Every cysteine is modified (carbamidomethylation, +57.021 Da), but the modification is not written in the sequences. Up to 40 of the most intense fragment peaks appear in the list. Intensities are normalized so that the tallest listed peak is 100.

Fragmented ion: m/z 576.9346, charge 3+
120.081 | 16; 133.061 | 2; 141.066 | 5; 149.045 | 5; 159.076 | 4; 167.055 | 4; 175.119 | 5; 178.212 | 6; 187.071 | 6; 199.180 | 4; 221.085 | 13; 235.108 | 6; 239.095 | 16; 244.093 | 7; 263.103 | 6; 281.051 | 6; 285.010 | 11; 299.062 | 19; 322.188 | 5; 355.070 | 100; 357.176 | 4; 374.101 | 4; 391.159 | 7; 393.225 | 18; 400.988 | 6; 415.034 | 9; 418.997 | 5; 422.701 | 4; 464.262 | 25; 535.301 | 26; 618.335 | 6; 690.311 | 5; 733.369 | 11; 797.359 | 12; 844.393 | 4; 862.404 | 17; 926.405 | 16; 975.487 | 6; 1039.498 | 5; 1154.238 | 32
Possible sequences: {"ADFDQLLEDM(+15.99)AAAFR": "99%"}
Modified residues: oxidation on M10; Elemental formula: C75H113N19O26S; Precursor mass error: -0.3 ppm; Explained intensity: 42%; Bond coverage: 9 of 14; Measured neutral mass: 1727.782 Da
Peak assignments:
175.119 → y1
322.188 → y2
393.225 → y3
464.262 → y4
535.301 → y5
797.359 → y7
926.405 → y8
1039.498 → y9
187.071 → b2
690.311 → b6
618.335 → y6-CH4SO
733.369 → y7-CH4SO
862.404 → y8-CH4SO
975.487 → y9-CH4SO
159.076 → a2
357.176 → internal DQL
391.159 → internal FDQ
120.081 → Imm-F

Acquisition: The study covers Spodoptera frugiperda and Trichoplusia ni. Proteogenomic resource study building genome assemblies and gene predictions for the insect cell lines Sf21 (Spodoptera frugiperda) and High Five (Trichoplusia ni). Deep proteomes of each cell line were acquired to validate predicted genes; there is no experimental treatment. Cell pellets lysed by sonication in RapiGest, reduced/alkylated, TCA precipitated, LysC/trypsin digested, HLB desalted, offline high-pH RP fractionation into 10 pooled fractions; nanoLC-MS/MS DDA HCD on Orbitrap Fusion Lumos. The sample: strain: High Five; material: cells; extract: tryptic peptides, high pH reversed-phase prefractionated; method: MaxQuant Andromeda peak list, HCD FTMS. Proteolysis: trypsin. Processing: isotope clusters collapsed and converted to charge 1; other peaks left as measured.